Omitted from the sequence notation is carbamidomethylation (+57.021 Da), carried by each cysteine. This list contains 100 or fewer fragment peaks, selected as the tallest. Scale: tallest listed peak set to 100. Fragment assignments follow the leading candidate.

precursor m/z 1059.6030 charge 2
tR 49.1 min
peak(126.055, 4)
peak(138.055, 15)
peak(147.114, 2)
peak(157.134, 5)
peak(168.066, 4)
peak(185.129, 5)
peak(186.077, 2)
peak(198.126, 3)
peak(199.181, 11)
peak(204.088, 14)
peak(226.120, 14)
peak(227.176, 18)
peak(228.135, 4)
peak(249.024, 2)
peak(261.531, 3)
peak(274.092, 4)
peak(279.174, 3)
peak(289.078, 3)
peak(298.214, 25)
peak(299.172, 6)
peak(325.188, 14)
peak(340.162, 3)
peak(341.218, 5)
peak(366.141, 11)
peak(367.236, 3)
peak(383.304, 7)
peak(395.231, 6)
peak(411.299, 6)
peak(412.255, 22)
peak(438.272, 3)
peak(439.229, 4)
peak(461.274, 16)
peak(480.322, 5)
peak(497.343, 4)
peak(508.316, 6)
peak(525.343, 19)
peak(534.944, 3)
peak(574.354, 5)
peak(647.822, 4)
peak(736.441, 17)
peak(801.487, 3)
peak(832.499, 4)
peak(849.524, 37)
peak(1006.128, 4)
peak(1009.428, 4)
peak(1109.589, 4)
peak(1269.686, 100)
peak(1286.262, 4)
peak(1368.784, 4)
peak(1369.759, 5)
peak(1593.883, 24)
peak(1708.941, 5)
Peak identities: 147.114 = y1, 461.274 = y4, 574.354 = y5, 801.487 = y7, 1269.686 = y11, 227.176 = b2, 298.214 = b3, 411.299 = b4, 525.343 = b5, 849.524 = b8, 508.316 = b5-NH3, 832.499 = b8-NH3, 199.181 = a2, 383.304 = a4, 157.134 = internal-IA-CO, 185.129 = internal-IA, 198.126 = internal-PQ-CO, 226.120 = internal-PQ, 228.135 = internal-IN, 299.172 = internal-AIN, 325.188 = internal-INP, 340.162 = internal-NPQ, 341.218 = internal-NLI, 412.255 = internal-IAIN, 439.229 = internal-NPQV
ID: LIAINPQVPENQNLISNIK
ID confidence: 99%
Molecular formula: C94H160N26O29
Calculated monoisotopic mass: 2117.1845 Da
Explained intensity: 68%
Bonds covered: 9 of 18

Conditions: Species sampled: Homo sapiens. The fragmentation method was HCD.